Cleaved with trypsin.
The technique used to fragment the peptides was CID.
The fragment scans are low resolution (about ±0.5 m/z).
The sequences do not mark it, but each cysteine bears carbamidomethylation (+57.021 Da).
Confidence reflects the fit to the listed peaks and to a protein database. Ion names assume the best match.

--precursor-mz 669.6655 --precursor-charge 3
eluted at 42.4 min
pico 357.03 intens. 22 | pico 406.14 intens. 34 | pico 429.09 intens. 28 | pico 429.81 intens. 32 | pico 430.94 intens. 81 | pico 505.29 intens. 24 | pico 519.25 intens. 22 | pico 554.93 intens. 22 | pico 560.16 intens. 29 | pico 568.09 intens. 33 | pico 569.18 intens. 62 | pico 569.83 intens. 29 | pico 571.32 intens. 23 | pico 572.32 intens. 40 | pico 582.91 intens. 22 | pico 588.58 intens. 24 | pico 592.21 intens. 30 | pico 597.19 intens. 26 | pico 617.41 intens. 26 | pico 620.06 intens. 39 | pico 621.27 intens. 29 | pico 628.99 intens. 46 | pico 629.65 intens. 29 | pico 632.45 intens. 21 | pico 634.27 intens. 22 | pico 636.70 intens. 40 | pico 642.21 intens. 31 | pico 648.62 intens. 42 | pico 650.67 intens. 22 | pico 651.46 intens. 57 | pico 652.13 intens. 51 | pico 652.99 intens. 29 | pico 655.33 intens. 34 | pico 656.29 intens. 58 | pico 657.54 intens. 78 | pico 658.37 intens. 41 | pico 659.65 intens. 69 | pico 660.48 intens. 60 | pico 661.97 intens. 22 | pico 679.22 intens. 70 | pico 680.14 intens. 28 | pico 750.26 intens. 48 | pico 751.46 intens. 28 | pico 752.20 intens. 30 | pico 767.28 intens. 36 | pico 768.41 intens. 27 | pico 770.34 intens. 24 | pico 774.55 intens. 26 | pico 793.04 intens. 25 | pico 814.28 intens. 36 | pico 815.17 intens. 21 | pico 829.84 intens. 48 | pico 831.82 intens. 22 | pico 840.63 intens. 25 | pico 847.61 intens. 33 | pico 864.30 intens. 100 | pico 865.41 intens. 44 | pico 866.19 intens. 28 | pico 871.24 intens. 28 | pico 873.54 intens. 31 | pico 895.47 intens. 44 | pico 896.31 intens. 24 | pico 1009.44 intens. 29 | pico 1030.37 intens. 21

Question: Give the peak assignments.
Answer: 406.14 y4; 505.29 y5; 572.32 b11^2; 592.21 y6; 597.19 y12^2; 679.22 y7; 680.14 y7 isotope; 750.26 y8; 814.28 b8; 815.17 b8 isotope; 829.84 b17^2; 864.30 y9; 865.41 y9 isotope; 895.47 b18^2; 1030.37 b10

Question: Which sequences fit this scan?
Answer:
1. GDKTNQGISELNASSVGMAK: 99%

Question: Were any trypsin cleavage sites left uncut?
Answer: The missed-cleavage count is 1, with no cut after K3.

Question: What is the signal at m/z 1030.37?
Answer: That peak, m/z 1030.37, is b10: the first 10 residues (GDKTNQGISE), charge 1+.

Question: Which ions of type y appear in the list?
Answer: y4, y5, y6, y7, y8, y9 and y12.

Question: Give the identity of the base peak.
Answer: m/z 864.30 = y9; the last 9 residues (NASSVGMAK), charge 1+.